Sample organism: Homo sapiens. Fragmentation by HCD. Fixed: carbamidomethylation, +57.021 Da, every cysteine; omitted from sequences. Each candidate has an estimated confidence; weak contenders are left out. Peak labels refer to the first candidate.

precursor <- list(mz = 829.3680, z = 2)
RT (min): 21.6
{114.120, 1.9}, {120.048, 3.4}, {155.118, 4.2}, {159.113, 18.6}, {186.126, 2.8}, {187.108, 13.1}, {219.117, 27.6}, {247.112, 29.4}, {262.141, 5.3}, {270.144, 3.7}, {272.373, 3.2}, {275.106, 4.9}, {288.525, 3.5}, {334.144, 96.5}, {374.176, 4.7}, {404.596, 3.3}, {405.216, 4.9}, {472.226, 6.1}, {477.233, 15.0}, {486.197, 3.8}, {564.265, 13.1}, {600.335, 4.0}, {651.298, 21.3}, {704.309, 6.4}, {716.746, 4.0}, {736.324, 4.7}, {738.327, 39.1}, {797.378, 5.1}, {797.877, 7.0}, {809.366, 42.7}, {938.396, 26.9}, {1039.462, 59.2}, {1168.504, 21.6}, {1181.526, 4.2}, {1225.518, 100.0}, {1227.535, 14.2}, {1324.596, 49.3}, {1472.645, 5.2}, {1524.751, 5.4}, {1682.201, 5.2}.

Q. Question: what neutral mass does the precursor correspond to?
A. Result 1656.721 Da; calc: (m/z − 1.00728) × 2.

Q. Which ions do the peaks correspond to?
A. 262.141 = y2 +DK; 477.233 = y4 +SQ; 564.265 = y5 +S; 651.298 = y6 +S; 738.327 = y7 +S; 809.366 = y8 +A; 938.396 = y9 +E; 1039.462 = y10 +T; 1168.504 = y11 +E; 1225.518 = y12 +G; 1324.596 = y13 +V; 736.324 = y14²⁺ +M(ox); 187.108 = b2 +SV; 334.144 = b3 +M(ox); 270.144 = b3-CH4SO; 472.226 = b5-H2O; 159.113 = a2; 219.117 = internal-VM(ox)-CO; 247.112 = internal-VM(ox)

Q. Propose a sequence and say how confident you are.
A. SVM(ox)VGETEASSSSQDK 99%

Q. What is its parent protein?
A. Serine/threonine-protein phosphatase 4 regulatory subunit 2 (PPP4R2, Q9NY27), residues 270 to 285.

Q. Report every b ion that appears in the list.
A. b2 and b3.